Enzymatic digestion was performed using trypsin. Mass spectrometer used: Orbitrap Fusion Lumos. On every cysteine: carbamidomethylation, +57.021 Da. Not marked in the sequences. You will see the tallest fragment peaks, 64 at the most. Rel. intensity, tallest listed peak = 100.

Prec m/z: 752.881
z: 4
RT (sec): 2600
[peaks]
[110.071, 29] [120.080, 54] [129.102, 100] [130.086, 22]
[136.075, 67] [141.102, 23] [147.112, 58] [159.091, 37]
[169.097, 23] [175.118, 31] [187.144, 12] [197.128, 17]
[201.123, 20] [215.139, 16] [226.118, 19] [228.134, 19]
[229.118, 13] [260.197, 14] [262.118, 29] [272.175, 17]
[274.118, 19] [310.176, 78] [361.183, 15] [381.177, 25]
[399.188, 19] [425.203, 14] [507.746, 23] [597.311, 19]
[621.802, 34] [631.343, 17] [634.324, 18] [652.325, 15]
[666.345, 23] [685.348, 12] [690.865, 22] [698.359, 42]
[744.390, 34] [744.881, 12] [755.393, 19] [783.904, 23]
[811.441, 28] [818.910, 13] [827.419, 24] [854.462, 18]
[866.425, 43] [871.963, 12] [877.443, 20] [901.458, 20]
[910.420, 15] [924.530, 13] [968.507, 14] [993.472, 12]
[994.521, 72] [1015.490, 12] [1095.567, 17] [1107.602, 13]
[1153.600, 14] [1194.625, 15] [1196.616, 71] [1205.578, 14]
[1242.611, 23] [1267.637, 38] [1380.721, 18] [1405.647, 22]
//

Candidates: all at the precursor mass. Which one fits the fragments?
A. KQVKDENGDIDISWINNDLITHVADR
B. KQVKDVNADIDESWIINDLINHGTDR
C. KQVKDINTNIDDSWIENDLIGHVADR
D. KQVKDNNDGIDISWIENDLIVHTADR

Candidate A, KQVKDENGDIDISWINNDLITHVADR.

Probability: 99%
Identified fragments: 110.07 immonium H | 120.08 b2-H2O 2+ | 159.09 immonium W | 175.12 y1 | 361.18 y3 | 507.75 b9 2+ | 597.31 y5 | 621.80 b11 2+ | 634.32 y11 2+ | 690.87 y12 2+ | 698.36 y6 | 783.90 y13 2+ | 811.44 y7 | 818.91 y14-NH3 2+ | 827.42 y14 2+ | 924.53 y8 | 1153.60 y10 | 1205.58 y21 2+ | 1267.64 y11 | 1380.72 y12